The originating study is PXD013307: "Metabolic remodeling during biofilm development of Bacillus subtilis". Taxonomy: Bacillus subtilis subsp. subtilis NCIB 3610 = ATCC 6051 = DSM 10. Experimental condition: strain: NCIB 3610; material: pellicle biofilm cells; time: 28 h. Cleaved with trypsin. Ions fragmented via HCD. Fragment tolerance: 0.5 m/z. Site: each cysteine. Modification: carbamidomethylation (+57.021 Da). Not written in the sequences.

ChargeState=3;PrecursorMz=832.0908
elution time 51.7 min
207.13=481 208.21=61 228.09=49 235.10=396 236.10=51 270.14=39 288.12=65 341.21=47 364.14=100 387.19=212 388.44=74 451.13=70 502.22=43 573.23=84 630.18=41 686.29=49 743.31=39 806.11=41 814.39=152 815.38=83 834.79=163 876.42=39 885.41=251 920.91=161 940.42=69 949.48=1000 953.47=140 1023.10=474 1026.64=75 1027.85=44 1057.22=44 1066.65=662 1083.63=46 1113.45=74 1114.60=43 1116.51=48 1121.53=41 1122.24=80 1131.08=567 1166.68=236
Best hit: YAESFGATGLRVESPDQLADVLR
ID confidence: very high
Close rivals: none found
PTMs: none
Molecular formula: C109H172N30O37
Calculated monoisotopic mass: 2493.2500 Da
Precursor error: +0.2 ppm
Backbone bonds with an ion: 16 of 22
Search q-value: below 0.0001
From protein: Acetolactate synthase (alsS, Q04789)
Protein positions: 507-529
Neutral mass: 2493.251 Da
Residues the ladder does not order: Y1-A2, L10-E13, P15-D16, L22-R23
Fragment matches: [(288.12, "y2"), (387.19, "y3"), (502.22, "y4"), (573.23, "y5"), (686.29, "y6"), (814.39, "y7"), (1026.64, "y9"), (1113.45, "y10"), (806.11, "y14^2+"), (834.79, "y15^2+"), (885.41, "y16^2+"), (920.91, "y17^2+"), (949.48, "y18^2+"), (235.10, "b2"), (364.14, "b3"), (451.13, "b4"), (270.14, "y2-18"), (1121.53, "y21-18^2+"), (207.13, "a2"), (815.38, "y7 isotope"), (1114.60, "y10 isotope")]